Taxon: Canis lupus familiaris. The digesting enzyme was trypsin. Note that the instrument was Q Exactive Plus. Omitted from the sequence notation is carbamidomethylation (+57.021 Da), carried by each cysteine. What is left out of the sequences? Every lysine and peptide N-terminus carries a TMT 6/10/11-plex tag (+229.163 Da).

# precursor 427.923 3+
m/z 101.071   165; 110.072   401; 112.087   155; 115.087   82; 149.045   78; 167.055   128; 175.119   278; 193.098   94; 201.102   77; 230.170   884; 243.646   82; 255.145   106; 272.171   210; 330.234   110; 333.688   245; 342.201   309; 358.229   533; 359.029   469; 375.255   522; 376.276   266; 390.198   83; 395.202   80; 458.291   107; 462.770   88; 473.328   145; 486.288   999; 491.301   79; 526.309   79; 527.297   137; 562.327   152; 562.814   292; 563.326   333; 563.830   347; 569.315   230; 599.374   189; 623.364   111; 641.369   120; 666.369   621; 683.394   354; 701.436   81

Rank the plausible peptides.
QQLPGTRPR
ID confidence: 99%

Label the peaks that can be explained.
175.119: y1
272.171: y2
683.394: y6
342.201: y6^2+
462.770: y8^2+
358.229: b1
486.288: b2
599.374: b3
255.145: y2-17
569.315: y5-17
666.369: y6-17
333.688: y6-17^2+
330.234: a1
458.291: a2
101.071: imm. Q
112.087: imm. R-17
230.170: cleaved tag

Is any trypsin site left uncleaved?
None.

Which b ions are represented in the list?
b1, b2 and b3.

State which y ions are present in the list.
y1, y2, y6 and y8.